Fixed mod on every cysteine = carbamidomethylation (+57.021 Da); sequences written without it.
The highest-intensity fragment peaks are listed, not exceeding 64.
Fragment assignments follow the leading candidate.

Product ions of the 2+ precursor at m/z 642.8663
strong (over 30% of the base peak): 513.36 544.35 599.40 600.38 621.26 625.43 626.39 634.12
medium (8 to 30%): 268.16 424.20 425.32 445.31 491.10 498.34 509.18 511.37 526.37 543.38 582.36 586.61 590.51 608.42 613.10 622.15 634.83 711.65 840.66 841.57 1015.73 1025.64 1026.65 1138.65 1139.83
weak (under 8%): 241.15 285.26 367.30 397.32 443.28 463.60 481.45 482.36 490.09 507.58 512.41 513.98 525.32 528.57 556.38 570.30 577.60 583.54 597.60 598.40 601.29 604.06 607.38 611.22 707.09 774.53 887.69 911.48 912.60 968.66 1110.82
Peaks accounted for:
- 445.31: y5
- 511.37: b4
- 513.36: b10²⁺
- 556.38: y6-H2O
- 582.36: b5
- 583.54: b5 M+1
- 586.61: y11²⁺
- 634.12: prec-H2O²⁺
- 774.53: y8
- 911.48: b8
- 968.66: b9
- 1015.73: y10
- 1025.64: b10
- 1026.65: b10 M+1
- 1138.65: b11
- 1139.83: b11 M+1
Top candidate: IRQIAEEAGGIK
Posterior probability: 0.99
Also possible: none in contention
Chemical formula: C55H97N17O18
Calculated mass: 1283.7197 Da
Error: -1.3 ppm
Cleavages seen: 9 of 11
Protein: Methyl-accepting chemotaxis protein McpC (mcpC, P54576)
Residues: 412-423
Species: Bacillus subtilis

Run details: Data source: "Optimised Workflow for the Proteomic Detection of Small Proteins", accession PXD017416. Origin (species): Bacillus subtilis subsp. subtilis str. 168. Sample conditions: strain: 168 trp+; material: cells; extract: Lys-C digest; method: LTQ Orbitrap Elite, CID. Fragmentation | CID. Low-resolution MS/MS; allow 0.5 m/z on fragment masses.